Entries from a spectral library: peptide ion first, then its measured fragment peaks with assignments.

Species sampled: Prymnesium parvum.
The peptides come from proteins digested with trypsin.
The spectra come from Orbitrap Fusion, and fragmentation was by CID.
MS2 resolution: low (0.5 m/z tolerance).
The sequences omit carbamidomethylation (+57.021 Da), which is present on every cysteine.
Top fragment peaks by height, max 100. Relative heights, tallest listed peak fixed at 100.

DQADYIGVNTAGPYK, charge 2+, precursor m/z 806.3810
244.1 7.0 [b2]
315.2 4.7 [b3]
407.2 8.0 [y3]
408.0 2.5
413.1 2.9 [b4-17]
430.2 6.3 [b4]
431.1 4.2
433.2 2.8
463.1 3.0
464.2 34.6 [y4]
465.2 21.8
466.3 3.0
535.3 6.7 [y5]
536.3 6.3
537.0 2.3
557.3 9.3
558.4 8.3
559.3 2.4
560.3 2.3
565.2 2.3 [a5]
574.2 3.2
575.3 6.8 [b5-18]
576.1 4.1
591.2 2.6
593.2 24.3 [b5]
594.3 12.4 [b5 13C]
636.4 6.6 [y6]
637.4 6.8
661.3 3.8
671.4 3.3
679.4 3.4
685.4 3.0
688.2 4.3
688.5 2.7
689.3 9.8 [b6-17]
690.2 14.1
706.3 44.9 [b6]
707.3 41.7
708.3 10.4
746.5 2.9
750.4 41.8 [y7]
751.3 33.5
751.8 2.7
752.2 2.3
752.5 6.2
753.5 3.2
763.1 2.5
763.5 4.3 [b7]
764.3 5.2
777.0 2.3
788.8 3.5
789.2 8.6
789.7 3.4
790.5 2.3
796.8 3.6
797.9 26.7
798.4 17.2
799.1 3.3
844.3 2.6
845.4 4.7 [b8-17]
849.4 5.1 [y8]
850.3 5.4
850.7 4.9
862.4 17.2 [b8]
863.4 26.1
864.4 4.9
889.4 5.0
890.4 2.6
906.5 71.1 [y9]
907.5 100.0
908.5 24.9
945.5 2.9
946.6 4.2
977.5 3.3
1003.7 3.5
1004.1 2.3
1019.7 19.6 [y10]
1020.5 31.6
1021.5 10.1
1056.3 4.2
1078.5 4.7
1130.5 2.5 [b11-18]
1131.5 8.5 [b11-17]
1132.4 4.1 [b11-17 13C]
1148.4 10.3 [b11]
1149.5 22.1
1150.5 4.0
1182.7 6.9 [y11]
1183.6 14.1
1184.6 7.5
1188.6 3.2 [b12-17]
1206.5 6.8
1206.8 3.0
1207.6 2.4
1297.5 2.3
1298.6 17.5
1299.6 5.0
1369.8 15.8
1370.7 4.0
1466.5 3.6
P(correct): 0.99